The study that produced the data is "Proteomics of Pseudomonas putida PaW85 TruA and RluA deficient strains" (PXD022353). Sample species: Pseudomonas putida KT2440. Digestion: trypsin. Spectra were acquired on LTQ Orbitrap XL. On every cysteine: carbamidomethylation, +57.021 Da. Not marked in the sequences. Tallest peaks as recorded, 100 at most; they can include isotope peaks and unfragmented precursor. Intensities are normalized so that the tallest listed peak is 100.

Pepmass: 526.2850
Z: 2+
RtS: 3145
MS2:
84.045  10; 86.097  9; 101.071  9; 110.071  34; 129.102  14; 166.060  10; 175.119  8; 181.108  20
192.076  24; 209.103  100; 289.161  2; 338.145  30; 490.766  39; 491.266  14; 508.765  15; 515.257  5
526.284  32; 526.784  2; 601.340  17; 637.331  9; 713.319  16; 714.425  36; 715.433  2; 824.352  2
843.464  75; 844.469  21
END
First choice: AHELNLQAR
Match confidence: 99%
Modifications: none; Chemical formula: C44H74N16O14; Bonds covered: 5 of 8; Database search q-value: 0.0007; Taxon: Pseudomonas putida; Observed mass: 1050.555 Da; Residues whose order the peaks leave open: N5-A8
Fragment annotation:
209.103 b2
843.464 y7
490.766 y8 2+
714.425 y6
110.071 imm. H
526.284 precursor 2+
338.145 b3
844.469 y7 isotope
181.108 a2
601.340 y5
491.266 y8 2+ isotope
84.045 imm. E-H2O
86.097 imm. L/I
101.071 imm. Q
175.119 y1
526.784 precursor 2+ isotope
715.433 y6 isotope